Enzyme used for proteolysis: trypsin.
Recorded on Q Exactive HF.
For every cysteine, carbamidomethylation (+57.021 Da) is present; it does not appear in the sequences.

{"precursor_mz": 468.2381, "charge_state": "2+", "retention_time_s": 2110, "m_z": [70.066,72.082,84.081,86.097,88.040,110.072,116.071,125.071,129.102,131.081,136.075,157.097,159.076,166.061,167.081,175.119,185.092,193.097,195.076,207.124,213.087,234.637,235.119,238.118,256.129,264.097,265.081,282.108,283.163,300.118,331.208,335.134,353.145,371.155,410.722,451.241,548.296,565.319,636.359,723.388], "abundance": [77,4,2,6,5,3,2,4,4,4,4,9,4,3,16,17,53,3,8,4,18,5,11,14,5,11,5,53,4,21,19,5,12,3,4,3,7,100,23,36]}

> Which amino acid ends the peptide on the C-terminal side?
Arginine, symbol R.

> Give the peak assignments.
565.319 y5, 70.066 imm. P, 185.092 a2, 282.108 b3-H2O, 723.388 y7, 636.359 y6, 300.118 b3, 331.208 y3, 213.087 b2, 175.119 y1, 238.118 int. PSA-H2O, 353.145 b4-H2O, 235.119 int. PH, 157.097 int. GV, 195.076 b2-H2O, 548.296 y5-NH3, 234.637 y4++, 256.129 int. PSA, 88.040 a1, 159.076 int. SA, 410.722 y8++, 131.081 int. SA-CO, 129.102 int. GV-CO, 207.124 int. PH-CO, 283.163 y5++, 72.082 imm. V, 371.155 b4, 451.241 y4-NH3, 110.072 imm. H

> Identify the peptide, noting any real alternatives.
DPSAPHGVR (99%)